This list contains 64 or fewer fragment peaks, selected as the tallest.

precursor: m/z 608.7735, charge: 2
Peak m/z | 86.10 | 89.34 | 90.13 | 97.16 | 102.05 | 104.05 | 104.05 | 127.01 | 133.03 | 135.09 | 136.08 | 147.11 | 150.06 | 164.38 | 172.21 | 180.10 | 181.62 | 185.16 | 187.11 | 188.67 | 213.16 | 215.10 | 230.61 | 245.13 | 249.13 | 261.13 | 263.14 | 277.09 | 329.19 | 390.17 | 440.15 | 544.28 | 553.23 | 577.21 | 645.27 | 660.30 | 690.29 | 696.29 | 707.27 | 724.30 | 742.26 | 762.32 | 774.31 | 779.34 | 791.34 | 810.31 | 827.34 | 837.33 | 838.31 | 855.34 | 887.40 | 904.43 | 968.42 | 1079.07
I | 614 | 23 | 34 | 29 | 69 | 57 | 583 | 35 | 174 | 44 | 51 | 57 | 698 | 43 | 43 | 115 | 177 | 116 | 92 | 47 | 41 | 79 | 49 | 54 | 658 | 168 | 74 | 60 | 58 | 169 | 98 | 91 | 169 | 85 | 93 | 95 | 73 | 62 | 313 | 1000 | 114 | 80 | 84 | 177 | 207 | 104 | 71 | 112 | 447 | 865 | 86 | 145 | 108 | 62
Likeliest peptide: LM[+15.9949]EYGNMLVM
How sure: near certain, 99%
Modifications: oxidation on M2
Formula: C52H85N11O16S3
Theoretical neutral mass: 1215.5338 Da
Backbone bonds with an ion: 7 of 9
Measured neutral mass: 1215.532 Da
Stretches of unproven order: L1-M2, G5-N6
Marked peaks: 86.10 (imm. L/I), 102.05 (imm. E), 104.05 (imm. M), 136.08 (imm. Y), 150.06 (y1), 185.16 (int(LV-CO)), 213.16 (int(LV)), 245.13 (int(ML)), 249.13 (y2), 261.13 (b2), 277.09 (int(M[+15.9949]E)), 390.17 (b3), 440.15 (int(M[+15.9949]EY)), 553.23 (b4), 660.30 (b6-CH4SO), 707.27 (b6-NH3), 724.30 (b6), 791.34 (b7-CH4SO), 827.34 (a7), 837.33 (b7-H2O), 838.31 (b7-NH3), 855.34 (b7), 904.43 (b8-CH4SO), 968.42 (b8)

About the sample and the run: Material from Arabidopsis thaliana was analysed. Conditions of this sample: genotype: DCS1 overexpression (YFP tag); treatment: immunoprecipitation bait DCS1 (YFP tag). The protease used was trypsin. These are HCD spectra acquired on Orbitrap Fusion.